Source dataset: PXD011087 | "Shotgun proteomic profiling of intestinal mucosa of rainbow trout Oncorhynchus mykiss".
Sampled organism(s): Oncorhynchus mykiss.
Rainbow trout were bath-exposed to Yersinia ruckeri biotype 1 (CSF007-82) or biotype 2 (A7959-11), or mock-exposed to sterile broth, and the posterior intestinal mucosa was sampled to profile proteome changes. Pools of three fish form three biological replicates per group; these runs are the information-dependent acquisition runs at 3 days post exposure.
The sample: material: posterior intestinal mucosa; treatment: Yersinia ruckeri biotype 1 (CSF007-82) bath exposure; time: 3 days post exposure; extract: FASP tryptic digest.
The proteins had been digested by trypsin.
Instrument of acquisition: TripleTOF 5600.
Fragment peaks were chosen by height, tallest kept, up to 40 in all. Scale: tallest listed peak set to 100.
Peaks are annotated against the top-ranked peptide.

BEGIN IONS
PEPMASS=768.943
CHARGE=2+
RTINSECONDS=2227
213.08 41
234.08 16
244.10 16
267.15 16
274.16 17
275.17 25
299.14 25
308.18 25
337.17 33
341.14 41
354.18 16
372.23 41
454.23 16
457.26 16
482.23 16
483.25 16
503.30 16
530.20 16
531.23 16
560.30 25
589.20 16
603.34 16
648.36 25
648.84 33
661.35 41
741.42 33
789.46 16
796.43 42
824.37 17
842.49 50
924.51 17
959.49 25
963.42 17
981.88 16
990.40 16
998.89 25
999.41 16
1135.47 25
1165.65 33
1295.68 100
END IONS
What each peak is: 275.17 -> y2 +QK | 372.23 -> y3 +P | 741.42 -> y6 +QIQ | 1295.68 -> y11 | 648.36 -> y11^2+ | 924.51 -> b8 | 1165.65 -> b10 +IQ | 483.25 -> y4-NH3 | 354.18 -> internal QPQ
Top candidate: LKPDQITQIQPQK
Assignment confidence: 90%
Modified residues: none; Chemical formula: C68H117N19O21; Calculated monoisotopic mass: 1535.8671 Da; Bond coverage: 5 of 12; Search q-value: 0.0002; Neutral mass: 1535.871 Da; Residues the ladder does not order: L1-K2, P3-T7, I9-Q10, Q12-K13